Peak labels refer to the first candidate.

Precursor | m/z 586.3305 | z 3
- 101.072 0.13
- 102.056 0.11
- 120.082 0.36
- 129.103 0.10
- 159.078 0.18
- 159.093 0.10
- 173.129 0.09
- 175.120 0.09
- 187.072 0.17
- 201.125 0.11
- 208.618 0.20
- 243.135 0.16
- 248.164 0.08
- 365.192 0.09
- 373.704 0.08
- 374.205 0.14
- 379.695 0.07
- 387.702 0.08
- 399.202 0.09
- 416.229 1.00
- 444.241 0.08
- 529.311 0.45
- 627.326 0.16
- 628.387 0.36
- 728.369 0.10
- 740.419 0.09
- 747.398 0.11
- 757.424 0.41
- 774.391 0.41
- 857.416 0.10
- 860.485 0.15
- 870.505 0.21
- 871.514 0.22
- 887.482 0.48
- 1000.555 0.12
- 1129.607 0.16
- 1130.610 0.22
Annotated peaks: 175.120 (y1), 416.229 (y4), 208.618 (y4(2+)), 529.311 (y5), 628.387 (y6), 757.424 (y7), 870.505 (y8), 627.326 (b6), 774.391 (b7), 387.702 (b7(2+)), 887.482 (b8), 444.241 (b8(2+)), 1000.555 (b9), 1129.607 (b10), 399.202 (y4-17), 243.135 (int. IE), 101.072 (immonium Q), 102.056 (immonium E), 120.082 (immonium F), 871.514 (y8 13C), 1130.610 (b10 13C)
Likeliest peptide: GDRVQAFIIEVLPSGR 99%
PTMs: none | Molecular formula: C78H129N23O23 | Theoretical neutral mass: 1755.9632 Da | Error: +3.7 ppm | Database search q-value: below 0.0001 | Neutral mass: 1755.970 Da

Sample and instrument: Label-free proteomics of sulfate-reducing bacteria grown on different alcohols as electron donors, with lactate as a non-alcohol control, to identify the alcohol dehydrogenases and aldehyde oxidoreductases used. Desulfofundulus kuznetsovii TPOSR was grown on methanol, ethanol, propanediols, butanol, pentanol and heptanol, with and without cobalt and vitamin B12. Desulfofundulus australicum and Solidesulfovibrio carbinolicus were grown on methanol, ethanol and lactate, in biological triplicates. Recorded for this sample: material: cells; genotype: wild type; treatment: electron donor: ethanol; dose: 20 mM; medium: sulfate basal medium with cobalt and vitamin B12; time: mid-exponential phase. Protease for the digest: trypsin. The fragmentation method was HCD, and the measurements were made on Orbitrap Exploris 480.